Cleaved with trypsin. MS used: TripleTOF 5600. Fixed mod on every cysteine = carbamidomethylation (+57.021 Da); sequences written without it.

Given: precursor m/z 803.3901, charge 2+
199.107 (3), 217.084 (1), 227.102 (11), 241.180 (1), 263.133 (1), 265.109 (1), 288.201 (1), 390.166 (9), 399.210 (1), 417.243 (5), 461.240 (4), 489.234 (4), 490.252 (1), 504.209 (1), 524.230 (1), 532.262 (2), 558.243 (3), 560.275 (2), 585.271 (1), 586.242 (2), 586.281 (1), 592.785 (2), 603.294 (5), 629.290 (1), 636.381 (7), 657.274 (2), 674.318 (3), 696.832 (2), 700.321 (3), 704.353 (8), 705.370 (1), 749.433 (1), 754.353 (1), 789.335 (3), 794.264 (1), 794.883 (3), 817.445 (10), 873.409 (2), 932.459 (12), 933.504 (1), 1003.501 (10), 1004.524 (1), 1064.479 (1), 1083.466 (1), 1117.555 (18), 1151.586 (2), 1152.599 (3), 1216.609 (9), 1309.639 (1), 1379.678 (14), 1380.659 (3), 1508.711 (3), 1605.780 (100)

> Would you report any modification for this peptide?
No, none.

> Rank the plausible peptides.
PEYVNADITADELR
How sure: firm, 99%
Not ruled out: nothing close

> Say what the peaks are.
a2 = 199.107; b2 = 227.102; y2 = 288.201; b3 = 390.166; y3 = 417.243; a4 = 461.240; b4 = 489.234; y4 = 532.262; b5-18 = 585.271; b5-17 = 586.242; y5-17 = 586.281; b6-17 = 657.274; b6 = 674.318; y6 = 704.353; b7 = 789.335; p-17^2 = 794.883; y7 = 817.445; y8 = 932.459; y9 = 1003.501; y10 = 1117.555; y11 = 1216.609; y12 = 1379.678; y13 = 1508.711

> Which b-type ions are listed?
b2, b3, b4, b6 and b7.

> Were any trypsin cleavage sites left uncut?
No, none.

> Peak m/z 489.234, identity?
The peak at m/z 489.234 is the ion b4, which here means the first 4 residues (PEYV), charge 1+.